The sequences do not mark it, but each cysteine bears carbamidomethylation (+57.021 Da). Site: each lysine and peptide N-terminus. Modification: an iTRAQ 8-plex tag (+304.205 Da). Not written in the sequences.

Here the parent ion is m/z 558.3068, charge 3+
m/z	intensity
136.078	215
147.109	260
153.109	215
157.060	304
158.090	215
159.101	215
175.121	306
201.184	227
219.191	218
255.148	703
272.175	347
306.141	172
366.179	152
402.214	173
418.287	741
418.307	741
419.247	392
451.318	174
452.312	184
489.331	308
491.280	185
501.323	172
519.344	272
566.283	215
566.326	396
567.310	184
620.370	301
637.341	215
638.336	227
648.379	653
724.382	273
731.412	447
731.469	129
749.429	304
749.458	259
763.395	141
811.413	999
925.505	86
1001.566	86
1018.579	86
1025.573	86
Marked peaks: y1-NH3+ (158.090), y1+ (175.121), y2-NH3+ (255.148), y2+ (272.175), y3-NH3+ (402.214), y3+ (419.247), b2+ (519.344), y5+ (637.341), b3+ (648.379), y6+ (724.382), b4-H2O+ (731.412), b4+ (749.429), y7+ (811.413), b7-H2O+ (1018.579)
Sequence: LTETISSAFFPR
Match probability: 99%
Elemental formula: C70[13C]7H121N18[15N]O22 | Error: -9.1 ppm | Matched intensity: 45% | Bond coverage: 9 of 11 | Organism: Arachis hypogaea

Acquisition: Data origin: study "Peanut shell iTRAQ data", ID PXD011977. Species of origin: Arachis hypogaea. Sample conditions: run type: fraction series; material: shell; extract: high-pH reversed-phase peptide fraction; itraq channels: mixed treatment conditions. The enzyme used for digestion was trypsin. The instrument in this experiment was TripleTOF 5600.